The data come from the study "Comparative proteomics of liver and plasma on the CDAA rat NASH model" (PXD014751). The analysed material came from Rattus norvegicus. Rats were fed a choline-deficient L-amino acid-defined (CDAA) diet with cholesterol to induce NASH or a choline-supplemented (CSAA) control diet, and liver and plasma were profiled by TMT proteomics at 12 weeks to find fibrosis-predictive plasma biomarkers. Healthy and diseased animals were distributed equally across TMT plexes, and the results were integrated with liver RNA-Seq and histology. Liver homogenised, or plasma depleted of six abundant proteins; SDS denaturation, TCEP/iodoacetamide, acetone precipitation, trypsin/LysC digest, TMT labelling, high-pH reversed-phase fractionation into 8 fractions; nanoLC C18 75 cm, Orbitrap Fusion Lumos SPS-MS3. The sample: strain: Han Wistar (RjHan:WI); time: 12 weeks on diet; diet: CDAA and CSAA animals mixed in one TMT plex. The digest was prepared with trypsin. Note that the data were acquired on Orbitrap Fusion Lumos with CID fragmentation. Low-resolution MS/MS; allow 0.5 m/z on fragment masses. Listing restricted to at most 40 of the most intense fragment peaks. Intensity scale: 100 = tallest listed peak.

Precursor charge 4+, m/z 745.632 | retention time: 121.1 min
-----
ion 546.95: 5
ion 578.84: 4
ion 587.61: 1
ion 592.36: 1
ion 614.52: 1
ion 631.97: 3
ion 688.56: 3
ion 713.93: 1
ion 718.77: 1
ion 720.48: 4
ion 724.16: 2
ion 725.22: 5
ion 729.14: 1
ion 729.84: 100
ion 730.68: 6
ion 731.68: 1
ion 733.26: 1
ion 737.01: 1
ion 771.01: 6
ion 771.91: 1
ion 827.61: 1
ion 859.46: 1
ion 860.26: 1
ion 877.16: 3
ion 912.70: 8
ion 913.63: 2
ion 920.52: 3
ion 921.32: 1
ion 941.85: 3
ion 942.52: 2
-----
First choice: [+229.1629]-K[+229.1629]YSM[+15.9949]GDAPDYDRSQWLSEK[+229.1629]
Match confidence: 0.90
Could also be: none
Mods: a TMT 6/10/11-plex tag on the N-terminus, a TMT 6/10/11-plex tag on K1, oxidation on M4 and a TMT 6/10/11-plex tag on K19 | Chemical formula: C123[13C]12H206N29[15N]3O41S | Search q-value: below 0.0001 | Observed mass: 2978.499 Da
Interpreted peaks: 578.84 b6^2, 631.97 y8^2, 720.48 b9^2, 771.01 y10^2, 877.16 y12^2, 912.70 y13^2